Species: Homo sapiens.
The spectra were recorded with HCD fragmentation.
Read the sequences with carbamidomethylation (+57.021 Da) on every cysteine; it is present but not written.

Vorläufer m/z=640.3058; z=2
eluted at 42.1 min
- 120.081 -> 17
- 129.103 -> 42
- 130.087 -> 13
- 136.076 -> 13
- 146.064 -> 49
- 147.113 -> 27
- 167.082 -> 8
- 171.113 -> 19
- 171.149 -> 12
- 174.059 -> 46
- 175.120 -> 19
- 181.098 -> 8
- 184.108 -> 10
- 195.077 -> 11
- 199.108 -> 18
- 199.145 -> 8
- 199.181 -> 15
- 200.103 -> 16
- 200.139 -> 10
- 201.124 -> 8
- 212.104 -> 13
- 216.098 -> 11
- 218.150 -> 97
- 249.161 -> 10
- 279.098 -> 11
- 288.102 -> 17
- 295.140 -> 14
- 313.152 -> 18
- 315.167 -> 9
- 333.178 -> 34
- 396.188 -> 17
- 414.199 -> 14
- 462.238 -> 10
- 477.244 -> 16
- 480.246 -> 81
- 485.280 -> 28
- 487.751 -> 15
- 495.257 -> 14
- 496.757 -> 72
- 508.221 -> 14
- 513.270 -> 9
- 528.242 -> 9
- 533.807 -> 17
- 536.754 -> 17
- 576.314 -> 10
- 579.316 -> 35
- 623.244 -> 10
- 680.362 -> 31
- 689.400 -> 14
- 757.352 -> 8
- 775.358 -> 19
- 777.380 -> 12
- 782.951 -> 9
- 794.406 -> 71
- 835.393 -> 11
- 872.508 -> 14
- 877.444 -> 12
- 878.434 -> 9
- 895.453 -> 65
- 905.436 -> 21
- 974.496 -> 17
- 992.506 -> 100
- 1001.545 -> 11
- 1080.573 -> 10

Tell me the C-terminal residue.
The residue is lysine (K).

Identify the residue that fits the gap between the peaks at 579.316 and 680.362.
Observed 101.046, residue mass 101.048, matched to threonine (T).

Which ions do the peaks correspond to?
120.081 [imm. F], 129.103 [y1-H2O], 130.087 [y1-NH3], 146.064 [a1], 147.113 [y1], 171.113 [PT-CO internal], 174.059 [b1], 181.098 [PT-H2O internal], 184.108 [NP-CO internal], 199.108 [PT internal], 200.139 [y2-H2O], 201.124 [y2-NH3], 212.104 [NP internal], 216.098 [TN internal], 218.150 [y2], 288.102 [b2], 295.140 [NPT-H2O internal], 313.152 [NPT internal], 315.167 [y3-H2O], 333.178 [y3], 414.199 [PTNT internal], 462.238 [y4-H2O], 480.246 [y4], 487.751 [y9-H2O++], 496.757 [y9++], 513.270 [PTNTV internal], 579.316 [y5], 680.362 [y6], 777.380 [y7-NH3], 794.406 [y7], 877.444 [y8-H2O], 878.434 [y8-NH3], 895.453 [y8], 974.496 [y9-H2O], 992.506 [y9]

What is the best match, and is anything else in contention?
[+42.0106]-MNPTNTVFDAK 99%

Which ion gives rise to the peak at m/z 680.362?
m/z 680.362: y6, the last 6 residues (TVFDAK), charge 1+.